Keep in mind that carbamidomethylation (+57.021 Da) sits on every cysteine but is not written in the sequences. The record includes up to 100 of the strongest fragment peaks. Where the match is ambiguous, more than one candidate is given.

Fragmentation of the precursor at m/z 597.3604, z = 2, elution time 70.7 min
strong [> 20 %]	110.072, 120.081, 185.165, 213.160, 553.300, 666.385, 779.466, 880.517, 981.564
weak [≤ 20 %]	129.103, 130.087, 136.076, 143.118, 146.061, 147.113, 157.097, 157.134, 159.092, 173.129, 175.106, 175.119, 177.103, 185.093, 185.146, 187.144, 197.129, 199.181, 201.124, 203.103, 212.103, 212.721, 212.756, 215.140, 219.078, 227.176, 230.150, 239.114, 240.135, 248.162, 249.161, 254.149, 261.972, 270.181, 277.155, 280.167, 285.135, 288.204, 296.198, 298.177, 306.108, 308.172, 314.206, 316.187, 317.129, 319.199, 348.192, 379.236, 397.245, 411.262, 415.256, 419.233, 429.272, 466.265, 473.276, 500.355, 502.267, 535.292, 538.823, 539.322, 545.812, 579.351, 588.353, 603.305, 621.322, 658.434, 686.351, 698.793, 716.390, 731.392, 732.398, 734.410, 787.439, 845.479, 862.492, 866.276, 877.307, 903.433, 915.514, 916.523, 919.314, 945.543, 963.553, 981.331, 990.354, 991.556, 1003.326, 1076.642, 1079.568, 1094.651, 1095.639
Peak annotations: a2 (185.165); y9 (981.564); b2 (213.160); y6 (666.385); y7 (779.466); y5 (553.300); y8 (880.517); immonium F (120.081); int(LTT-H2O) (298.177); y1-H2O (129.103); y2 (248.162); int(LT) (215.140); y1 (147.113); y1-NH3 (130.087); y10 (1094.651); y4 (466.265); y5 2+ (277.155); y3 (319.199); b4-H2O (397.245); int(TT-H2O) (185.093); int(LI-CO) (199.181); b3 (314.206); int(TT) (203.103); int(LT-CO) (187.144); y10-NH3 2+ (539.322); b3-H2O (296.198); y10-H2O 2+ (538.823); y9-H2O (963.553); int(ISF) (348.192); int(LTT) (316.187); int(IS) (201.124); precursor-H2O 2+ (588.353); int(LTTL) (429.272); int(LI) (227.176); int(LT-H2O) (197.129); y10-H2O (1076.642); int(ISFA) (419.233); b4 (415.256); y2-H2O (230.150); y5-H2O (535.292); int(IS-CO) (173.129)
Leading candidate: VLTTLISFATK - 0.99
PTMs: none; Formula: C56H96N12O16; Calculated mass: 1192.7067 Da; Order taken from the database: none

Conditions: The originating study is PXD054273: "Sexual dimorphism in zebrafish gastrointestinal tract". This one is from Danio rerio. Sample details: material: gastrointestinal tract. Proteins were proteolysed with trypsin. Instrument used: Q Exactive HF. Fragmentation used: HCD.